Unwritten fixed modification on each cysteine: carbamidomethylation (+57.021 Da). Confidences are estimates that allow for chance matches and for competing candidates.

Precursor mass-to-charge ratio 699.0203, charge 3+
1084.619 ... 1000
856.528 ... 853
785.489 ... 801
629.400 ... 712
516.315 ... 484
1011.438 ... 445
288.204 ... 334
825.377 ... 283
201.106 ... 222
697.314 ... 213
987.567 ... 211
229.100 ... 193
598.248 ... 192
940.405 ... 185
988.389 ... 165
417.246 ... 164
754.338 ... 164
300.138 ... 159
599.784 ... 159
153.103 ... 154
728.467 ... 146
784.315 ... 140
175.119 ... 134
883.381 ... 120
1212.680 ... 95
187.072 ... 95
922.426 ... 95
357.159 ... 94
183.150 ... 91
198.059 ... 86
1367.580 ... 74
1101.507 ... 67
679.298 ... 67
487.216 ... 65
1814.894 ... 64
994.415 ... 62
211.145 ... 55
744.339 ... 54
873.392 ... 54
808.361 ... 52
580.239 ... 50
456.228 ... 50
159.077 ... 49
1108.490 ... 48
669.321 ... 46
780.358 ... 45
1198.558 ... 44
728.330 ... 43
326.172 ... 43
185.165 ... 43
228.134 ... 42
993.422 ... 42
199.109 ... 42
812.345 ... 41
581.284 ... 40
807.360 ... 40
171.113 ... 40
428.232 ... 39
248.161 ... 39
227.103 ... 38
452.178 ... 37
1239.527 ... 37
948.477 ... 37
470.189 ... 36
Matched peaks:
- 175.119: y1 +R
- 288.204: y2 +L
- 417.246: y3 +E
- 516.315: y4 +V
- 629.400: y5 +L
- 728.467: y6 +V
- 785.489: y7 +G
- 856.528: y8 +A
- 987.567: y9 +M
- 1084.619: y10 +P
- 1212.680: y12 +GA
- 187.072: b2 +AD
- 784.315: b8
- 883.381: b9 +V
- 940.405: b10 +G
- 1011.438: b11 +A
- 1108.490: b12 +P
- 1239.527: b13 +M
- 1367.580: b15 +AG
- 993.422: b11-H2O
- 994.415: b11-NH3
- 159.077: a2
- 171.113: internal PT-CO
- 199.109: internal PT
- 201.106: internal PM-CO
- 228.134: internal QV
- 229.100: internal PM
- 300.138: internal APM
- 357.159: internal GAPM
- 456.228: internal PMAGV
- 470.189: internal PTD[Dehydrated]SS
- 598.248: internal PTD[Dehydrated]SSQ
Candidates, best first: {"ADPTD[Dehydrated]SSQVGAPMAGVLVELR": "50%", "ADPT[Dehydrated]DSSQVGAPMAGVLVELR": "15%", "ADPTDS[Dehydrated]SQVGAPMAGVLVELR": "5%", "ADPTDSS[Dehydrated]QVGAPMAGVLVELR": "5%"}
Positional isomers that this scan does not fully resolve.
Taxon: Sordaria macrospora | Precursor neutral mass: 2094.039 Da

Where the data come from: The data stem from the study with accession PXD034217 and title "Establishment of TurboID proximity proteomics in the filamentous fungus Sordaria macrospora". Organism(s): Sordaria macrospora. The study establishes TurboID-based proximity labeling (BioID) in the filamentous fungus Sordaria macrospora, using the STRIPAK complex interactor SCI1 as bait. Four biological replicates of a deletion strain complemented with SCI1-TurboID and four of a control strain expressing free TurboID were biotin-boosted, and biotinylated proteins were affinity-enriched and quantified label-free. Sample conditions: material: mycelium; medium: Sordaria Westergaard's medium with 50 nM biotin and 40 mg/L arginine; time: 4 days growth; treatment: biotin boost 10 µM, 30 min; extract: biotin affinity purification (Strep-Tactin). The peptides come from proteins digested with trypsin. MS instrument: Q Exactive HF. The peak lists were processed by MaxQuant, which moves fragments of known charge to their 1+ m/z.